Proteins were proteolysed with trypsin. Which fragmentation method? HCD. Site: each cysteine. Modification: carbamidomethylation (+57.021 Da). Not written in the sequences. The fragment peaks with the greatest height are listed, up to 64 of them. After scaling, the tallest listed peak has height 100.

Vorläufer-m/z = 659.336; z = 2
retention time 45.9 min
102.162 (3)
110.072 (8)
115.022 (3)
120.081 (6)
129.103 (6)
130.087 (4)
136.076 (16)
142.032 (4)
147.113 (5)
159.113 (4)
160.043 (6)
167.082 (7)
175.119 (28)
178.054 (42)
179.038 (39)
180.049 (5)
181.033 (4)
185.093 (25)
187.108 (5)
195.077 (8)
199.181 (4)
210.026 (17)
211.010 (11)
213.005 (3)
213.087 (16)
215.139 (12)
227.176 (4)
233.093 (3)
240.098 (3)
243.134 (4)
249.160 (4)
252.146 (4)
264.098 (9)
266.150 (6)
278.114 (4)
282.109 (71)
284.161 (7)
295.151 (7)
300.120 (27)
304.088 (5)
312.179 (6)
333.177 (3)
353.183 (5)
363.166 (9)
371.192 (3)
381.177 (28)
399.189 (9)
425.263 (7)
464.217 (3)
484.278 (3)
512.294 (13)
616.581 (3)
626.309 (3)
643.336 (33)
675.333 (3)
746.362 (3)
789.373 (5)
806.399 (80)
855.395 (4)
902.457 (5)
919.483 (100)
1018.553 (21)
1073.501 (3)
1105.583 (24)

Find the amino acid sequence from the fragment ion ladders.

The precursor is at m/z 659.336, its charge is 2+, and its neutral mass is 1316.657 Da.

Series: y; read from: C-terminus; start: water plus a proton (19.018):
y1 175.119: +156.101 = R
y2 312.179: +137.060 = H
y3 425.263: +113.084 = L/I
y4 512.294: +87.031 = S
y5 643.336: +131.042 = M
y6 806.399: +163.063 = Y
y7 919.483: +113.084 = L/I
y8 1018.553: +99.070 = V
y9 1105.583: +87.030 = S
Final y -> MH+: 212.08 = a gap (could be D + P, in either order)

b series, read from the N-terminus, starting from a proton (1.007):
b2 213.087: +212.080 = a gap (could be D + P, in either order)
b3 300.120: +87.033 = S
b4 399.189: +99.069 = V
b6 675.333: +276.144 = a gap (could be L/I + Y, in either order)

So far the sequence reads [212.080 Da]SVLYMSLHR, with masses in place of the unread parts. L = Leu or Ile.

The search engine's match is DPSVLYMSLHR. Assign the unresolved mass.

212.080 Da is DP, whose residues add up to 212.080.
Total: 1316.655 Da calculated, 1316.657 Da from the precursor.

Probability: 0.99
Matched peaks: 175.119 = y1, 312.179 = y2, 425.263 = y3, 512.294 = y4, 643.336 = y5, 806.399 = y6, 919.483 = y7, 1018.553 = y8, 1105.583 = y9, 213.087 = b2, 300.120 = b3, 399.189 = b4, 675.333 = b6, 295.151 = y2-NH3, 626.309 = y5-NH3, 789.373 = y6-NH3, 902.457 = y7-NH3, 195.077 = b2-H2O, 282.109 = b3-H2O, 381.177 = b4-H2O, 185.093 = a2, 371.192 = a4, 159.113 = internal-SV-CO, 187.108 = internal-SV, 266.150 = internal-PSV-H2O, 284.161 = internal-PSV, 110.072 = imm H, 136.076 = imm Y